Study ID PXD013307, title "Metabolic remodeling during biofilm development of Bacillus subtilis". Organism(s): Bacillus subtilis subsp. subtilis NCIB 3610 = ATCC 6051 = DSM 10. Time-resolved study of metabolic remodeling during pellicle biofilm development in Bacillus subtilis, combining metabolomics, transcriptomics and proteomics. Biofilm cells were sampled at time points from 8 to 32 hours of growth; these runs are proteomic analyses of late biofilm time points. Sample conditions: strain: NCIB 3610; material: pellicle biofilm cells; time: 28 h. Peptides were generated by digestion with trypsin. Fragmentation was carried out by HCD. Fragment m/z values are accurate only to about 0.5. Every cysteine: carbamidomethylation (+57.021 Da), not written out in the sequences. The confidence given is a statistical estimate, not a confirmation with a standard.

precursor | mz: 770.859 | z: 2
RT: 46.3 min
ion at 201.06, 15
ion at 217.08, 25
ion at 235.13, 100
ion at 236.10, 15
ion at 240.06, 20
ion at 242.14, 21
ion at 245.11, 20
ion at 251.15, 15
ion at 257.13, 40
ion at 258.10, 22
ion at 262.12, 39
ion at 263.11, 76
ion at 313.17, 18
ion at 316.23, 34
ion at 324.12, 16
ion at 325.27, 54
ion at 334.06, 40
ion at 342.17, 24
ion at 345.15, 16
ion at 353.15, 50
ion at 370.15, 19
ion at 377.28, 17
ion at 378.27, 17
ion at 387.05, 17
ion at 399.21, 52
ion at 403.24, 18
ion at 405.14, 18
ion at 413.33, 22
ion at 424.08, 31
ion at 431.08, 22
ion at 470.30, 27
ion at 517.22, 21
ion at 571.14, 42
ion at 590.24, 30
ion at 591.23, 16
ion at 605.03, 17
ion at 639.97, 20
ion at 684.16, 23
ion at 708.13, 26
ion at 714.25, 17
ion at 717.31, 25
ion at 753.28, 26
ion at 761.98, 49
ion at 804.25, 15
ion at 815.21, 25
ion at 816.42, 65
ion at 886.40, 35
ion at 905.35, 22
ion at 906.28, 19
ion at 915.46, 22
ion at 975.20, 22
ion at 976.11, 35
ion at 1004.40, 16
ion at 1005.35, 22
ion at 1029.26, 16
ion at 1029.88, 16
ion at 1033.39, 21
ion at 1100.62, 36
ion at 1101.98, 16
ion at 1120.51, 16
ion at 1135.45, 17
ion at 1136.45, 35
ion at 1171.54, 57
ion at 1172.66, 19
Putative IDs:
* DFASSFAMITAHDK | 99%
Formula: C68H101N17O22S; Monoisotopic mass: 1539.7028 Da; Backbone bonds with an ion: 9 of 13; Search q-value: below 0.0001; Species: Bacillus subtilis; Order not shown by the fragments: D1-F2, A7-I9, D13-K14
Annotated peaks: y2+ (262.12), y3+ (399.21), y4+ (470.30), y5+ (571.14), y8+ (886.40), y9+ (1033.39), y9++ (517.22), y10+ (1120.51), y12++ (639.97), b2+ (263.11), b3+ (334.06), a2+ (235.13), b2-H2O+ or y2-NH3+ (245.11), precursor-H2O++ (761.98)